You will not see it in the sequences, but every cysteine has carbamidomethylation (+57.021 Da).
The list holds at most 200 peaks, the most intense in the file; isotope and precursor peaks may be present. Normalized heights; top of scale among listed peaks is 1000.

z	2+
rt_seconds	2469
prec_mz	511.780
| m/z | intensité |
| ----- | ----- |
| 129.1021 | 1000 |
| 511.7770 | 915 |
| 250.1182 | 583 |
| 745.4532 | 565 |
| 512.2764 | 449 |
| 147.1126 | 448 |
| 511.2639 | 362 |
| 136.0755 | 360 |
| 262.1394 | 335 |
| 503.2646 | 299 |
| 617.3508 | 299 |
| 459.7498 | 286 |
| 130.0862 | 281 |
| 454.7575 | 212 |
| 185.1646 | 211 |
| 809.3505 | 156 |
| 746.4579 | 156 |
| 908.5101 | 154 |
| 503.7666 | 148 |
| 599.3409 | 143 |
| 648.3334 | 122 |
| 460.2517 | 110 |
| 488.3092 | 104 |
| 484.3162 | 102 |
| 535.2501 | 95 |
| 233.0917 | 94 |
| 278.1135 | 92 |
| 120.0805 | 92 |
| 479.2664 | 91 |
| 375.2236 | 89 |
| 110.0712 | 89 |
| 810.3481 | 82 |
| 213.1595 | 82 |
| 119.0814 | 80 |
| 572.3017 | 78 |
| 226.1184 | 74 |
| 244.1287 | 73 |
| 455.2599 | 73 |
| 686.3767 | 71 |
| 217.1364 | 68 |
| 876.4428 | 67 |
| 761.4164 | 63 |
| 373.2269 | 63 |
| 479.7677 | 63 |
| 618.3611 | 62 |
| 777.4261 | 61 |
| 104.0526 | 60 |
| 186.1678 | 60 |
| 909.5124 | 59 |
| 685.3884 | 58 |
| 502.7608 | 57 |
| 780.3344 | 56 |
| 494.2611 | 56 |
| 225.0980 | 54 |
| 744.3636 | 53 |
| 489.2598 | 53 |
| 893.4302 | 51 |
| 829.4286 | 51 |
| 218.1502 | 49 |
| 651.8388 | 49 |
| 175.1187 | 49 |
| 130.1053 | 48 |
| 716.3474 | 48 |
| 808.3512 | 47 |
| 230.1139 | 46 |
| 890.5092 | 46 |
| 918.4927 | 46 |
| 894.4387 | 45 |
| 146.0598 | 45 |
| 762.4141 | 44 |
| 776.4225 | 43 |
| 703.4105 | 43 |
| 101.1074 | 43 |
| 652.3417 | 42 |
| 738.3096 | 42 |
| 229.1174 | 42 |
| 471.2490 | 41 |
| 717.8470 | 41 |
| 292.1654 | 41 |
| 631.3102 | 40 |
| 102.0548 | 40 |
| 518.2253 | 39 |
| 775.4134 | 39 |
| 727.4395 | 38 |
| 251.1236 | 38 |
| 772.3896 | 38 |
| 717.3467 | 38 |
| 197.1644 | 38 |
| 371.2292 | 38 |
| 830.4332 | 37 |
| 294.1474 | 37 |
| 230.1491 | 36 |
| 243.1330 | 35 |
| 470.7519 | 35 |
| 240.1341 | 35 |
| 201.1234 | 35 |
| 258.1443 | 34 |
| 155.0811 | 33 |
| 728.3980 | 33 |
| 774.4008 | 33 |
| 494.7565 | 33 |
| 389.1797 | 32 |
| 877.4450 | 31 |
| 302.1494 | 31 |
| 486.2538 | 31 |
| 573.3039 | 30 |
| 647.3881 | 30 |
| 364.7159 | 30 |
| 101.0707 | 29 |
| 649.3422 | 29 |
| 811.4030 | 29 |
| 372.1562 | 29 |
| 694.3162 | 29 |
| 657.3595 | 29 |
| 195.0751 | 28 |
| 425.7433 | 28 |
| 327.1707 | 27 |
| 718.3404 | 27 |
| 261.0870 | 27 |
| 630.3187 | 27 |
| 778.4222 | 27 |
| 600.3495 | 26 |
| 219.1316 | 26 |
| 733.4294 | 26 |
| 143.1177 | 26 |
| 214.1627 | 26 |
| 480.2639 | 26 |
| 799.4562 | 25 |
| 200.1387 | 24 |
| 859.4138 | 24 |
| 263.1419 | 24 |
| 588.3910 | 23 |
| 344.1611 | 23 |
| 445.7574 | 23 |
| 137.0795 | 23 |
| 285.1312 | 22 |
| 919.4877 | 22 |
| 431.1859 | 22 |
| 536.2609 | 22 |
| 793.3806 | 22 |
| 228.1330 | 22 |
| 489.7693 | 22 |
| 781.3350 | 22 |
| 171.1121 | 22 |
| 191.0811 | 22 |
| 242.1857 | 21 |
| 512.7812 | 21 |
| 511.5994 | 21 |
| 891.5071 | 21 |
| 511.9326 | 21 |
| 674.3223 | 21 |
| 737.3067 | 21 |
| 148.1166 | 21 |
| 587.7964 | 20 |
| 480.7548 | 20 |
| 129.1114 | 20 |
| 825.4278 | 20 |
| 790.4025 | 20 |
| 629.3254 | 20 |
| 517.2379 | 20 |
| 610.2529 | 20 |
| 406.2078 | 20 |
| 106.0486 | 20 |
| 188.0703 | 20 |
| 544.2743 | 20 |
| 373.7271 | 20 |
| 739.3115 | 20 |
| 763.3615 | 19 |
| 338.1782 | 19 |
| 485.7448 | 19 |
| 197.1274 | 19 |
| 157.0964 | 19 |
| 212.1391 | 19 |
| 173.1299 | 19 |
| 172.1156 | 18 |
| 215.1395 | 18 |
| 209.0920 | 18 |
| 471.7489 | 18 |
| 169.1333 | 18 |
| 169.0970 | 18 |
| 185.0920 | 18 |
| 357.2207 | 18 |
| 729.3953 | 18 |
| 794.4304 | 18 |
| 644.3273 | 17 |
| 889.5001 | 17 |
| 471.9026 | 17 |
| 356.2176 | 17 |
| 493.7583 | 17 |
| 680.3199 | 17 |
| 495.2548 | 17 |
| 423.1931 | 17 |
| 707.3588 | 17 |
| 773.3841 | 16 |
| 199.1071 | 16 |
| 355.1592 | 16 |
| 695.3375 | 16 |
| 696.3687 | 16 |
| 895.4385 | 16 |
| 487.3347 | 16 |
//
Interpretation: NYKELIDK
Assignment confidence: 99%
Could also be: none
Chemical formula: C46H75N11O15
Calculated mass: 1021.5444 Da
Share of listed intensity explained: 60%
Bonds covered: 7 of 7
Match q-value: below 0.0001
Order not fixed by the main ion series: none
Peak identities: 129.1021 (y1-H2O+), 511.7770 (precursor++), 250.1182 (a2+), 745.4532 (y6+), 512.2764 (precursor++ isotope), 147.1126 (y1+), 136.0755 (immonium Y), 262.1394 (y2+), 503.2646 (precursor-NH3++), 617.3508 (y5+), 130.0862 (y1-NH3+), 454.7575 (y7++), 746.4579 (y6+ isotope), 908.5101 (y7+), 503.7666 (precursor-NH3++ isotope), 599.3409 (y5-H2O+), 648.3334 (b5+), 488.3092 (y4+), 484.3162 (int(KELI)), 535.2501 (b4+), 278.1135 (b2+), 375.2236 (y3+), 244.1287 (y2-H2O+), 455.2599 (y7++ isotope), 876.4428 (b7+), 761.4164 (b6+), 373.2269 (y6++), 909.5124 (y7+ isotope), 130.1053 (y1-H2O+ isotope), 762.4141 (b6+ isotope), 101.1074 (immonium K), 229.1174 (int(ID)), 292.1654 (int(YK)), 631.3102 (b5-NH3+), 102.0548 (immonium E), 518.2253 (b4-NH3+), 727.4395 (y6-H2O+), 251.1236 (a2+ isotope), 371.2292 (int(KEL)), 230.1491 (int(KE-CO)), 243.1330 (int(EL)), 240.1341 (int(KE-H2O)), 201.1234 (int(ID-CO)), 258.1443 (int(KE)), 389.1797 (b3-NH3+), 877.4450 (b7+ isotope), 364.7159 (y6-NH3++), 649.3422 (b5+ isotope), 261.0870 (b2-NH3+), 630.3187 (b5-H2O+), 600.3495 (y5-H2O+ isotope), 859.4138 (b7-NH3+), 263.1419 (y2+ isotope), 445.7574 (y7-H2O++), 137.0795 (immonium Y isotope), 512.7812 (precursor++ 2nd isotope), 148.1166 (y1+ isotope), 517.2379 (b4-H2O+), 406.2078 (b3+), 373.7271 (y6++ isotope), 215.1395 (int(EL-CO)), 356.2176 (int(ELI))

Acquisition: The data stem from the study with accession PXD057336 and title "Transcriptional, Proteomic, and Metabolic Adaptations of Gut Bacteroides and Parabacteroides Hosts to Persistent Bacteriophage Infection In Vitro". Enzyme used for proteolysis: trypsin. Setup: Orbitrap Exploris 480, HCD.